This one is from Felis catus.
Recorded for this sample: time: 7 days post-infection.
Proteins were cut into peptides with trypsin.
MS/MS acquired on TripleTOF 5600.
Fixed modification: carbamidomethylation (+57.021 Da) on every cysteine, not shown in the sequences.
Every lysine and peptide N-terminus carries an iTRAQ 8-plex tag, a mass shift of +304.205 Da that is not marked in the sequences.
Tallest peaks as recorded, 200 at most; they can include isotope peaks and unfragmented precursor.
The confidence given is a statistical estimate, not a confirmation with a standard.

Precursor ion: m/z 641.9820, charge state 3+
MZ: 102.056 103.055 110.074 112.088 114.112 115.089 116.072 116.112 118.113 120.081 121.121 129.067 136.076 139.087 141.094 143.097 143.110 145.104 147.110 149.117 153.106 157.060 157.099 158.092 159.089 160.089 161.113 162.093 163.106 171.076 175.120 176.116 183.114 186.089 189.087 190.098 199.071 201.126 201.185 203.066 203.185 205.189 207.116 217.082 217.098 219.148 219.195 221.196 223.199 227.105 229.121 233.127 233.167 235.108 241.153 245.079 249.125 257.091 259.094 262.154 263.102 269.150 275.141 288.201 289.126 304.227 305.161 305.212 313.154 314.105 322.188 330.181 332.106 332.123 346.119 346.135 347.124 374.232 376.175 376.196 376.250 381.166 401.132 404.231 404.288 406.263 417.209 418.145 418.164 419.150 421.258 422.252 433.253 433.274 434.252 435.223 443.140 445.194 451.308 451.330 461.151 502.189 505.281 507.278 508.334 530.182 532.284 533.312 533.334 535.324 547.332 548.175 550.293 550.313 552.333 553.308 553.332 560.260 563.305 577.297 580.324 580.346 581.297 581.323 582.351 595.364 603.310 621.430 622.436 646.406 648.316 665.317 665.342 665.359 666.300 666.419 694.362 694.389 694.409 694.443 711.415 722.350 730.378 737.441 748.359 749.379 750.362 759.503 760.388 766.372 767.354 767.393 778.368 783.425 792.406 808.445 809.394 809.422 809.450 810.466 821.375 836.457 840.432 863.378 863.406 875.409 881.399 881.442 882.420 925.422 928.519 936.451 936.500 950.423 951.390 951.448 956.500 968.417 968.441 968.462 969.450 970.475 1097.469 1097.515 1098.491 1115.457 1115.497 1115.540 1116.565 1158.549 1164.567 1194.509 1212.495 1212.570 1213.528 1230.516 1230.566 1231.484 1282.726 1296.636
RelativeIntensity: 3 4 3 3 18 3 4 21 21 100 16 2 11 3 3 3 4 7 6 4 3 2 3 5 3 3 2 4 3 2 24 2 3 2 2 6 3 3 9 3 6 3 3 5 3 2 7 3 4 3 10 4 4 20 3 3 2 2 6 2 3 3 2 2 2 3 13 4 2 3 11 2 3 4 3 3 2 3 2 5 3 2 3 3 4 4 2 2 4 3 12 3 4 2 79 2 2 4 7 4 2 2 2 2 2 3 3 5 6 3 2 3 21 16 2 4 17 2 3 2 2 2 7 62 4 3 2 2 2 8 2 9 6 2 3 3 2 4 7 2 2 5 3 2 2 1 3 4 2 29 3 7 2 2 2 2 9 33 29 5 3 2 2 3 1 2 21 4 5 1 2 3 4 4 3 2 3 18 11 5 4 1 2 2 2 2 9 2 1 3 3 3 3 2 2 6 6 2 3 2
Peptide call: EFIDFSDTDEVFR, probability 0.99
Calculated mass: 1922.9205 Da; Explained intensity: 46%; Backbone bonds with an ion: 12 of 12; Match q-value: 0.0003; From protein: Exportin-4 (XPO4, A0ABI7Z0J5); Position in protein: 925-937; Species: Felis catus; Measured neutral mass: 1922.924 Da; Order not shown by the fragments: none
What each peak is:
  434.252 b1
  581.323 b2
  809.422 b4
  766.372 y6
  175.120 y1
  116.112 reporter
  550.293 y4
  881.399 y7
  118.113 reporter
  235.108 internal-FS
  114.112 reporter
  553.332 a2
  121.121 reporter
  305.161 y2-NH3
  421.258 y3
  968.441 y8
  322.188 y2
  665.317 y5
  1115.497 y9
  694.409 b3
  1230.516 y10
  158.092 y1-NH3
  217.082 internal-DT
  406.263 a1
  305.212 tag ion
  950.423 y8-H2O
  445.194 internal-TDEV
  969.450 y8 iso1
  666.419 a3
  1212.495 y10-H2O
  956.500 b5
  199.071 internal-DT-H2O
  863.378 y7-H2O
  263.102 internal-DF
  217.098 internal-FS-H2O
  404.231 y3-NH3
  563.305 b2-H2O
  102.056 E immonium
  112.088 R-NH3 immonium
  532.284 y4-H2O
  1158.549 b7
  951.390 y8-NH3
  332.106 internal-DTD
  203.066 internal-SD
  189.087 internal-DT-CO
  461.151 internal-DTDE
  748.359 y6-H2O
  1097.469 y9-H2O
  1098.491 y9-NH3